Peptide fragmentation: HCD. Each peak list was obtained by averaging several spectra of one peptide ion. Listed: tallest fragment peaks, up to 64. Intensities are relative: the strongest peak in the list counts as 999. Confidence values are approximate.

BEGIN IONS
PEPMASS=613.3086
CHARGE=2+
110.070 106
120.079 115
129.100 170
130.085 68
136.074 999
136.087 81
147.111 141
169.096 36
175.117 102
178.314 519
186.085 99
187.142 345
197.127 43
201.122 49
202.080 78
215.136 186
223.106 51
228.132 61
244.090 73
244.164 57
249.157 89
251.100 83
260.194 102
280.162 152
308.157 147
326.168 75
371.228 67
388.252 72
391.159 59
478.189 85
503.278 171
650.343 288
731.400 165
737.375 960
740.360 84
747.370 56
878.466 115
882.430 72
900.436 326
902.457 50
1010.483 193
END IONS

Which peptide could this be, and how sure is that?
E[Glu->pyro-Glu]TLYSFDQLK (99%)

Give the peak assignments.
147.111 y1; 260.194 y2; 388.252 y3; 503.278 y4; 650.343 y5; 737.375 y6; 900.436 y7; 326.168 b3; 129.100 y1-18; 130.085 y1-17; 371.228 y3-17; 882.430 y7-18; 308.157 b3-18; 187.142 TL-28 internal; 197.127 TL-18 internal; 215.136 TL internal; 223.106 YS-28 internal; 244.090 DQ internal; 251.100 YS internal; 391.159 FDQ internal; 478.189 SFDQ internal; 120.079 Imm-F; 136.074 Imm-Y

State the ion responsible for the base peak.
The ion at m/z 136.074 is Imm-Y, corresponding to the immonium ion of tyrosine.

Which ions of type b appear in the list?
b3.

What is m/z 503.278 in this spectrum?
The signal at m/z 503.278 corresponds to y4, namely the last 4 residues (DQLK), charge 1+.

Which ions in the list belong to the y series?
y1, y2, y3, y4, y5, y6 and y7.